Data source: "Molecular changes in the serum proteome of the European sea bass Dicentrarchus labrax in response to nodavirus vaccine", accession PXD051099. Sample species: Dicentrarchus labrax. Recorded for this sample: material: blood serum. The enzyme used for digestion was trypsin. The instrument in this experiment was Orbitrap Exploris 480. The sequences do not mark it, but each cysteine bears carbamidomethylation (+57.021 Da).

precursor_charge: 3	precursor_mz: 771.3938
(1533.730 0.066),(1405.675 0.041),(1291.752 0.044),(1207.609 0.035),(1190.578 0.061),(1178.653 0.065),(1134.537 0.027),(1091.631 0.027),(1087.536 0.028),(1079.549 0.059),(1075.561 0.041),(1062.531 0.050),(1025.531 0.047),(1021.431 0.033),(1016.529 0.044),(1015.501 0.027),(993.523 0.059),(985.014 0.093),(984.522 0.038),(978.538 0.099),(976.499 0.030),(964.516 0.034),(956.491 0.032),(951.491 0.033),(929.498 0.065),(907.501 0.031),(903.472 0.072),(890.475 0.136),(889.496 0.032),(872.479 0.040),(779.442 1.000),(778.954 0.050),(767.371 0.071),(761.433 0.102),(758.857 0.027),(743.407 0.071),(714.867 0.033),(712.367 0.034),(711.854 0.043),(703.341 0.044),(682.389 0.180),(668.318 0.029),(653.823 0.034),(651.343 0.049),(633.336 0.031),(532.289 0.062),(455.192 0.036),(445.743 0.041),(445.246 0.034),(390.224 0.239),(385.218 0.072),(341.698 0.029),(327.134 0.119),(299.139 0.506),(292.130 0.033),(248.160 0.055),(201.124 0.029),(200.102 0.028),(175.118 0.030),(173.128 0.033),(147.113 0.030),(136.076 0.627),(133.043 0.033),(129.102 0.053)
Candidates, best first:
1) YYQDADHKLSLAQPPSLHTK (confidence 0.99)
Modified residues: none
Formula: C104H158N28O32
Error: -0.1 ppm
Intensity explained: 80%
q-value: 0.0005
Cleavage: one end was not made by the enzyme
Stretches of unproven order: D4-D6, H7-K8, S10-L11, P15-L17
Peak annotations: 147.113 -> y1+ +K, 248.160 -> y2+ +T, 385.218 -> y3+ +H, 682.389 -> y6+ +PSL, 341.698 -> y6++, 779.442 -> y7+ +P, 390.224 -> y7++, 907.501 -> y8+ +Q, 978.538 -> y9+ +A, 1178.653 -> y11+ +SL, 778.954 -> y14++ +HKL, 929.498 -> y17++ +DAD, 993.523 -> y18++ +Q, 327.134 -> b2+ +YY, 455.192 -> b3+ +Q, 1021.431 -> b8+, 1405.675 -> b12+, 703.341 -> b12++, 1533.730 -> b13+ +Q, 767.371 -> b13++, 129.102 -> y1-H2O+, 761.433 -> y7-H2O+, 889.496 -> y8-H2O+, 890.475 -> y8-NH3+, 445.246 -> y8-H2O++, 445.743 -> y8-NH3++, 984.522 -> y18-H2O++, 985.014 -> y18-NH3++, 758.857 -> b13-NH3++, 299.139 -> a2+, 173.128 -> internal LS-CO, 200.102 -> internal AQ, 201.124 -> internal LS, 292.130 -> internal YQ, 532.289 -> internal PPSLH, 633.336 -> internal PPSLHT, 136.076 -> immonium Y